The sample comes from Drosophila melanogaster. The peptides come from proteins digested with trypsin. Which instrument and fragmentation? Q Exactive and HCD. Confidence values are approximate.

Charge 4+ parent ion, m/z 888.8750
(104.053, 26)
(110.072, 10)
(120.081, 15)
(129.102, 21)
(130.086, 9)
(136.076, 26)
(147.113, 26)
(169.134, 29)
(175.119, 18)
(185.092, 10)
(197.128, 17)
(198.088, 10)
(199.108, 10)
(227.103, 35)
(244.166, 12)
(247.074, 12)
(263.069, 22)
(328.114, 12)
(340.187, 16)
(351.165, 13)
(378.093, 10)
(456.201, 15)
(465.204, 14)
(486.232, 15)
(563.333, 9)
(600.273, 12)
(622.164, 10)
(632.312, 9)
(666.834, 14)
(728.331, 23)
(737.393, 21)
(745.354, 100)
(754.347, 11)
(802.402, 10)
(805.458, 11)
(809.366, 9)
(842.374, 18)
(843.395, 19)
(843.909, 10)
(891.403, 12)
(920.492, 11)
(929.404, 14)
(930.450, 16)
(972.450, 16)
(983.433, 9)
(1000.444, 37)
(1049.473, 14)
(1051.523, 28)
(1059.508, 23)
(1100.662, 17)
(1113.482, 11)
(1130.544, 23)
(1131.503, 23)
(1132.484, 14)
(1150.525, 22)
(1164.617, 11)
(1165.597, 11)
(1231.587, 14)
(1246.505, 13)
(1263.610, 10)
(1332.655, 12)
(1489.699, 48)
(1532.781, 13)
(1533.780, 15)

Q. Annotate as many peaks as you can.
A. 147.113 = y1; 754.347 = y6; 891.403 = y7; 1049.473 = y9; 1150.525 = y10; 1263.610 = y11; 632.312 = y11(2+); 1489.699 = y13; 745.354 = y13(2+); 486.232 = b4; 600.273 = b5; 728.331 = b6; 842.374 = b7; 929.404 = b8; 465.204 = b8(2+); 1000.444 = b9; 1246.505 = b11; 129.102 = y1-18; 130.086 = y1-17; 456.201 = b8-18(2+); 1113.482 = b10-18; 972.450 = a9; 169.134 = PV-28 internal; 197.128 = PV internal; 199.108 = PE-28 internal; 227.103 = PE internal; 247.074 = MD internal; 263.069 = DM[Oxidation] internal; 328.114 = DDP internal; 340.187 = PEI internal; 104.053 = imm. M; 110.072 = imm. H; 120.081 = imm. F

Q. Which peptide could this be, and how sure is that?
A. ERAENQNSAMDM[Oxidation]DEDDPVPEITSAHFEEAMK
Assignment confidence: 95%

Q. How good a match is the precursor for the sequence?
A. The calculated value is m/z 888.8763, and the resulting error is -1.5 ppm.